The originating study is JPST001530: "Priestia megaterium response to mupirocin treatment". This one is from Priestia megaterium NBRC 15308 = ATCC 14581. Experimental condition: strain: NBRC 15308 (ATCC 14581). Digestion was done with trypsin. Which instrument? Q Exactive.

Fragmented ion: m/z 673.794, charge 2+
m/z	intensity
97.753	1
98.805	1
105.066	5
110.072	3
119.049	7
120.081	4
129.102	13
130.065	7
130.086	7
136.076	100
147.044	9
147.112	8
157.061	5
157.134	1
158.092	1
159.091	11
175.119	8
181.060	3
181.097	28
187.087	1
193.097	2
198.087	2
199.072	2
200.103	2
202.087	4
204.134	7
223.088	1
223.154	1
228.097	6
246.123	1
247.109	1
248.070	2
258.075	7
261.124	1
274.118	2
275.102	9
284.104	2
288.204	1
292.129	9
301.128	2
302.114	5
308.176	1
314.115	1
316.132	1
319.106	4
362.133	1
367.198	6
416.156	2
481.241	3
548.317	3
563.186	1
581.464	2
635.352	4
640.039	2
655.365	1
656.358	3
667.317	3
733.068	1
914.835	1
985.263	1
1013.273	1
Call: YQSWDWNYGK, confident, 99%
Modifications: none
Theoretical neutral mass: 1345.5728 Da
Share of listed intensity explained: 56%
Bond coverage: 6 of 9
Source protein: lipoate--protein ligase (BG04_2900, A0A0B6AK86)
Residues: 234-243
Organism: Priestia megaterium
Measured neutral mass: 1345.573 Da
Peak identities: 129.102 [y1-H2O+]; 130.086 [y1-NH3+]; 136.076 [Y immonium]; 147.112 [y1+]; 159.091 [W immonium]; 204.134 [y2+]; 274.118 [b2-H2O+]; 275.102 [b2-NH3+]; 292.129 [b2+]; 301.128 [WN internal]; 302.114 [WD internal]; 362.133 [b3-NH3+]; 367.198 [y3+]; 416.156 [DWN internal]; 481.241 [y4+]; 667.317 [y5+]